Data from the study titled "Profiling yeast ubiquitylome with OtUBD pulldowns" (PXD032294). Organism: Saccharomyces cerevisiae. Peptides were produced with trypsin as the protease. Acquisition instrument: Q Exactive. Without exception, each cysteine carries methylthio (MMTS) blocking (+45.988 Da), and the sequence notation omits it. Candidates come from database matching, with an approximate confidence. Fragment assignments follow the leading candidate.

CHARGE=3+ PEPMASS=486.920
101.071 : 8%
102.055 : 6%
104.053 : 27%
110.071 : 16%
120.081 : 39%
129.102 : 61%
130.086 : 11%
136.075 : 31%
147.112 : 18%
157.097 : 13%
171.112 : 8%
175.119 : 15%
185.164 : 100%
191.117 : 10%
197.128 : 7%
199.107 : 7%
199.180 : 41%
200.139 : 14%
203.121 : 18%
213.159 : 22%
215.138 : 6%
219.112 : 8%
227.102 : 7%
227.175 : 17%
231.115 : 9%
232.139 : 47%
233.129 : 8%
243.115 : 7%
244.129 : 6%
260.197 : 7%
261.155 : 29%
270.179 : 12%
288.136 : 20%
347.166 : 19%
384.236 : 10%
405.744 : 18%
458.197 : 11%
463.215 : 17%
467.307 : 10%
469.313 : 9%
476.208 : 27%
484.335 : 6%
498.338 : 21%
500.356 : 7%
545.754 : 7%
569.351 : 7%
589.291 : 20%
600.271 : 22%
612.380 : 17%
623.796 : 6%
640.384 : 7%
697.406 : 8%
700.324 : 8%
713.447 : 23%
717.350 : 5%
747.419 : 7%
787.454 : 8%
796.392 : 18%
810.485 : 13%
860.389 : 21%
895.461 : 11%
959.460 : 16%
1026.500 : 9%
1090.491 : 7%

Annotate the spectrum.
104.053	M immonium
110.071	H immonium
129.102	y1-H2O
130.086	y1-NH3
147.112	y1
185.164	a2
213.159	b2
244.129	y2-NH3
261.155	y2
270.179	b3
288.136	internal GVM
463.215	y4
545.754	y9^2
600.271	y5
623.796	y11^2
796.392	y7-CH4SO
860.389	y7
895.461	y8-CH4SO
959.460	y8
1026.500	y9-CH4SO
1090.491	y9

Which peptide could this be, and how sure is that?
1. VIGVMVM[Oxidation]IHSDNK - very high